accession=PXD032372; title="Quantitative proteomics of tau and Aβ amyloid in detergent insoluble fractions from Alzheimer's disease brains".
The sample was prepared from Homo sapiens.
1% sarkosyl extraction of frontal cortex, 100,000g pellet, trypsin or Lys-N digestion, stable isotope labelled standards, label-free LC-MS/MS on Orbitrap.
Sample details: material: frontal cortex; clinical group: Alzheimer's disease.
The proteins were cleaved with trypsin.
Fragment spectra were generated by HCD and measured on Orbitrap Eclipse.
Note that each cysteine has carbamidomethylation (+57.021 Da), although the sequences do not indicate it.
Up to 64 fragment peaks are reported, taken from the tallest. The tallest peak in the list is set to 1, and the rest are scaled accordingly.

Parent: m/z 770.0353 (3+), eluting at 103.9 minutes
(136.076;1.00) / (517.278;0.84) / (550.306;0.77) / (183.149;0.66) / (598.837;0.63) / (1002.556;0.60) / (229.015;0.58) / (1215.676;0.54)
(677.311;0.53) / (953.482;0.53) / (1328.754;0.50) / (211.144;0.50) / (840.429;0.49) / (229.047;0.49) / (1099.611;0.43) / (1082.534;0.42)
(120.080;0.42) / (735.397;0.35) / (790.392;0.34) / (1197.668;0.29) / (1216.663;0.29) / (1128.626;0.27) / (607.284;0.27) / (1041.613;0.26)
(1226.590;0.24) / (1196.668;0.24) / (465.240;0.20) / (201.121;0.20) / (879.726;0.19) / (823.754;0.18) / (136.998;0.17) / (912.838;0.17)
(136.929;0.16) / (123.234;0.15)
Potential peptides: {"IHVDLFDLESGEYLCPLCK": "strong"}
Modified residues: only the fixed ones
Theoretical neutral mass: 2307.0915 Da
Mass error: -3.2 ppm
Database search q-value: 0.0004
Protein's organism: Homo sapiens
Order taken from the database: I1-D4, L5-D7, L8-E9, S10-G11, E12-Y13, P16-K19
Annotated peaks:
(136.076;1.00) imm Y / (517.278;0.84) y4 / (550.306;0.77) unassigned / (183.149;0.66) unassigned / (598.837;0.63) unassigned / (1002.556;0.60) unassigned / (229.015;0.58) unassigned / (1215.676;0.54) unassigned
(677.311;0.53) y5 / (953.482;0.53) unassigned / (1328.754;0.50) unassigned / (211.144;0.50) unassigned / (840.429;0.49) b7 / (229.047;0.49) unassigned / (1099.611;0.43) unassigned / (1082.534;0.42) b9
(120.080;0.42) imm F / (735.397;0.35) unassigned / (790.392;0.34) y6 / (1197.668;0.29) unassigned / (1216.663;0.29) unassigned / (1128.626;0.27) unassigned / (607.284;0.27) unassigned / (1041.613;0.26) unassigned
(1226.590;0.24) b11 / (1196.668;0.24) unassigned / (465.240;0.20) b4 / (201.121;0.20) unassigned / (879.726;0.19) unassigned / (823.754;0.18) unassigned / (136.998;0.17) unassigned / (912.838;0.17) unassigned
(136.929;0.16) unassigned / (123.234;0.15) unassigned